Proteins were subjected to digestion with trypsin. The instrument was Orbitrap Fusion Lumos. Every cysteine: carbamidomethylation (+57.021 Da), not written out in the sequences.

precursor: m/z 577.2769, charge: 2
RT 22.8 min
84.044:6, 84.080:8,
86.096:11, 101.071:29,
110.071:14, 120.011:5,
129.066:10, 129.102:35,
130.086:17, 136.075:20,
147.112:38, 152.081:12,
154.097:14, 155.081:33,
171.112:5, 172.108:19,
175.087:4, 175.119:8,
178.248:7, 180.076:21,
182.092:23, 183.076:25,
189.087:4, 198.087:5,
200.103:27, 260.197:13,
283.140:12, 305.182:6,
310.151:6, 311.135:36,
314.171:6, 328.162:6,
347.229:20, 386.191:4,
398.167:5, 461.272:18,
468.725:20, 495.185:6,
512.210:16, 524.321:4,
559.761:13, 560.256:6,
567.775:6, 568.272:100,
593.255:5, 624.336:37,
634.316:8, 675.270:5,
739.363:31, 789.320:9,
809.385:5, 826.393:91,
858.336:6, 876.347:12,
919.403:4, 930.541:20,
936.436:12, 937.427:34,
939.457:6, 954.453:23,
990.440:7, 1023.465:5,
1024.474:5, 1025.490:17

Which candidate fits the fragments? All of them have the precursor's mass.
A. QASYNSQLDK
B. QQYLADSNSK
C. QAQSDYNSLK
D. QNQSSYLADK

C = QAQSDYNSLK.

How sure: near certain, 99%
Peak identities:
| m/z | ion |
|---|---|
| 147.112 | y1 |
| 260.197 | y2 |
| 347.229 | y3 |
| 461.272 | y4 |
| 624.336 | y5 |
| 739.363 | y6 |
| 826.393 | y7 |
| 954.453 | y8 |
| 1025.490 | y9 |
| 200.103 | b2 |
| 328.162 | b3 |
| 129.102 | y1-H2O |
| 130.086 | y1-NH3 |
| 936.436 | y8-H2O |
| 937.427 | y8-NH3 |
| 468.725 | y8-H2O^2 |
| 182.092 | b2-H2O |
| 183.076 | b2-NH3 |
| 310.151 | b3-H2O |
| 311.135 | b3-NH3 |
| 398.167 | b4-NH3 |
| 512.210 | b5-H2O |
| 675.270 | b6-H2O |
| 789.320 | b7-H2O |
| 876.347 | b8-H2O |
| 101.071 | a1 |
| 172.108 | a2 |
| 568.272 | p-H2O^2 |
| 84.044 | imm Q-NH3 |
| 84.080 | imm K-NH3 |
| 86.096 | imm L/I |
| 136.075 | imm Y |